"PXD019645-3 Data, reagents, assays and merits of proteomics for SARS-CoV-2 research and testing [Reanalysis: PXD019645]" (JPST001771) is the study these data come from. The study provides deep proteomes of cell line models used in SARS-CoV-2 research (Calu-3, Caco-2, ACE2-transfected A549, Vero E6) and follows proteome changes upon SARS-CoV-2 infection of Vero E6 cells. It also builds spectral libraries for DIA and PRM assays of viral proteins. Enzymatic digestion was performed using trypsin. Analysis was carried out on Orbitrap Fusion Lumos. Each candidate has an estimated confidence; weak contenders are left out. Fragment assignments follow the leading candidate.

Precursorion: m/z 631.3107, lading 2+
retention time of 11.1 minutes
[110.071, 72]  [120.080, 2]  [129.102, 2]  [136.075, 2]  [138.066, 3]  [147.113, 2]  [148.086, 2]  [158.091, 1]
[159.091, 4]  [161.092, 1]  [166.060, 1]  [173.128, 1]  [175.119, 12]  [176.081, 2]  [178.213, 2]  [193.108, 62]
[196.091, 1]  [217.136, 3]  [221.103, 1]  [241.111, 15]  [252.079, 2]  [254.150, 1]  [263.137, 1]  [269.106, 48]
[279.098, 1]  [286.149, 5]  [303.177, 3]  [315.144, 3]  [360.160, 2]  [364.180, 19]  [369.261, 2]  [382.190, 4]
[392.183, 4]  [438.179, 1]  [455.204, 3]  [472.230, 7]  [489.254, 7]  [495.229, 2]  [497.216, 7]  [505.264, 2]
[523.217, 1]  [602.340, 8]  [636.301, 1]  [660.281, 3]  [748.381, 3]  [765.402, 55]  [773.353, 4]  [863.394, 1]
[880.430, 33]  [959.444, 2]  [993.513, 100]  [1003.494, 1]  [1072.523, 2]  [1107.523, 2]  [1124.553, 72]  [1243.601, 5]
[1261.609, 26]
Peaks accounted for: 110.07 is imm. H | 136.08 is imm. Y | 158.09 is y1-NH3 | 159.09 is imm. W | 175.12 is y1 | 241.11 is a2 | 269.11 is b2 | 279.10 is int DY | 286.15 is y2-NH3 | 303.18 is y2 | 315.14 is int WQ | 360.16 is int MLD | 364.18 is b3-H2O | 382.19 is b3 | 392.18 is int LDY | 472.23 is y3-NH3 | 489.25 is y3 | 497.22 is b4 | 505.26 is int LDYL | 523.22 is int MLDY | 602.34 is y4 | 660.28 is b5 | 748.38 is y5-NH3 | 765.40 is y5 | 880.43 is y6 | 959.44 is b7 | 993.51 is y7 | 1107.52 is y8-NH3 | 1124.55 is y8 | 1261.61 is precursor
Call: HMLDYLWQR
Estimated probability: 0.99
Precursor mass error: -0.4 ppm | Explained intensity: 82% | Cleavages seen: 8 of 8